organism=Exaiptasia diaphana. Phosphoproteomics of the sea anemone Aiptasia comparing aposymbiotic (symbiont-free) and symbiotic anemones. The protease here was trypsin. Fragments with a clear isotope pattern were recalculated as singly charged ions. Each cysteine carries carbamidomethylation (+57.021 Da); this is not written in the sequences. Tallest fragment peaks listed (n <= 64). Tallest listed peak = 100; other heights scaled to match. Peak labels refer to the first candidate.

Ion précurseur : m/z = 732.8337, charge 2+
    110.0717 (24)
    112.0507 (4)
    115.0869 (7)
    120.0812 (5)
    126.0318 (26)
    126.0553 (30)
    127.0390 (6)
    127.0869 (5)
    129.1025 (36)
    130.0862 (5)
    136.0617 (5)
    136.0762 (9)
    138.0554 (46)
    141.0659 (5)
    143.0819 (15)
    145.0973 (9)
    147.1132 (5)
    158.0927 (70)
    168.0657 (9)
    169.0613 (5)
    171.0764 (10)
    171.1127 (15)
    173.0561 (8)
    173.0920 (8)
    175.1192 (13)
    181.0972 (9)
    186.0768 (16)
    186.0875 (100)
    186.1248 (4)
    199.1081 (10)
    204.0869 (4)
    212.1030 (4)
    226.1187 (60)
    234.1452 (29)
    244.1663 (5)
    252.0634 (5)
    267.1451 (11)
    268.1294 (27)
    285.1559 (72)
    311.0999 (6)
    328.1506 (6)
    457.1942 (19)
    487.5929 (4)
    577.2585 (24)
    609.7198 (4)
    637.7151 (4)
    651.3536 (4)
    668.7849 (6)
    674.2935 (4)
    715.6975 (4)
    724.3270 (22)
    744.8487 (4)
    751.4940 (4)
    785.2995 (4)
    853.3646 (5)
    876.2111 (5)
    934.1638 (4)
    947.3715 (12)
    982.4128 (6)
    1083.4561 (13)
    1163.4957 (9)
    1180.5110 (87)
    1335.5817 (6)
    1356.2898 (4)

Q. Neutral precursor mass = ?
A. The neutral mass is 1463.653 Da, from (m/z − 1.00728) × 2.

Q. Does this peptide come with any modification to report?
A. No, there is none to report.

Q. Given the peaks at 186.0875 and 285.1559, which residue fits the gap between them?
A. They sit 99.0684 apart, and that matches valine (V) (residue mass 99.0684).

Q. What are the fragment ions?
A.
120.0812	immonium F
129.1025	y(1)-H2O
130.0862	y(1)-NH3
147.1132	y(1)
158.0927	a(2)
169.0613	b(2)-NH3
171.1127	internal-AV
181.0972	internal-PT-H2O
186.0875	b(2)
199.1081	internal-PT
234.1452	y(2)
267.1451	b(3)-H2O
268.1294	b(3)-NH3
285.1559	b(3)
328.1506	internal-PTE
457.1942	internal-PTEE
577.2585	y(5)
724.3270	y(6)
853.3646	y(7)
982.4128	y(8)
1083.4561	y(9)
1163.4957	y(10)-NH3
1180.5110	y(10)

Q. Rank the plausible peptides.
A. NAVPTEEFNNDSK (0.99)

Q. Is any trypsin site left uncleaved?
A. Count: 0.

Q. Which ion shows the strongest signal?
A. Ion: b(2). m/z: 186.0875. Corresponds to the first 2 residues (NA), charge 1+.

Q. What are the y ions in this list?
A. y1, y2, y5, y6, y7, y8, y9 and y10.

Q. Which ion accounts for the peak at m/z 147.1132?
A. m/z 147.1132: y(1), the last residue (K), charge 1+.